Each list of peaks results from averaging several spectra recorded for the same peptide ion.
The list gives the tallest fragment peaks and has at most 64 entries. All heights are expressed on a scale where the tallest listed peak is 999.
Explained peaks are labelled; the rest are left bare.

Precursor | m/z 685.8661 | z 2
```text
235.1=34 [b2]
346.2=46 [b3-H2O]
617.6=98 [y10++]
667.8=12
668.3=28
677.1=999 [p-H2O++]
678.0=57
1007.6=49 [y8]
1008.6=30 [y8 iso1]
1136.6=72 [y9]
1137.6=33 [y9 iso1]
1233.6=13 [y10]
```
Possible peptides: {"HPEFSIQLIMR": "90%"}
PTMs: none
Chemical formula: C62H99N17O16S
Calculated monoisotopic mass: 1369.7176 Da
Explained intensity: 93%
Protein match: Albumin (ALB, P19121)
Position in protein: 366-376
Residues whose order the peaks leave open: F4-R11

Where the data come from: Material from Gallus gallus was analysed. Frag. method: CID. Fragments were measured at unit resolution, so match them within 0.5 m/z.